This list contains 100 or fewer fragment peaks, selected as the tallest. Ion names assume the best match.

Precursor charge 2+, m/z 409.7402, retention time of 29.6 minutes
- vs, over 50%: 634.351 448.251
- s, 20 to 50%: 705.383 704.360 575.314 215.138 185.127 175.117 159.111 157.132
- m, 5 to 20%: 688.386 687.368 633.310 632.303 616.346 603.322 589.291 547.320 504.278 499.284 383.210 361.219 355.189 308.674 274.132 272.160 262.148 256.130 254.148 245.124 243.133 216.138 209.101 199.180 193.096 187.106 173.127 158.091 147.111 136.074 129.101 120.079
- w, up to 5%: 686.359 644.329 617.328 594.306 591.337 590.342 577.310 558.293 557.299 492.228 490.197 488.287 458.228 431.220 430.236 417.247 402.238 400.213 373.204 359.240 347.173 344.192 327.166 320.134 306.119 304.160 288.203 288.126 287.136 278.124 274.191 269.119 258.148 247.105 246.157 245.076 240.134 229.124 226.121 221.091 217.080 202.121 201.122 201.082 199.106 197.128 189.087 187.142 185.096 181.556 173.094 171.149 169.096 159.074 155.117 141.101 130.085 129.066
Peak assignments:
ion	m/z
a2	157.132
y1-17	158.091
int(SV-28)	159.111
int(SV-18)	169.096
y1	175.117
b2	185.127
int(SV)	187.106
y2-17	245.124
b3-18	254.148
y2	262.148
b3	272.160
y6-18(2+)	308.674
y3-17	344.192
y3	361.219
y4-18	430.236
y4-17	431.220
y4	448.251
y5	547.320
y6-18	616.346
y6-17	617.328
y6	634.351
y7	705.383
Peptide matches:
1. LASVSVSR [high, 99%]
PTMs: none
Chemical formula: C34H63N11O12
Error: +0.1 ppm
From protein: IgGFc-binding protein (FCGBP, Q9Y6R7)
Residues: 5325-5332
Order taken from the database: none

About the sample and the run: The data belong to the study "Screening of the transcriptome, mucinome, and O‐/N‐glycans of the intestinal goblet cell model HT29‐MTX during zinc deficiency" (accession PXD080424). The sample was prepared from Homo sapiens. Protease for the digest: trypsin. How were the spectra acquired? On Orbitrap Eclipse, using HCD.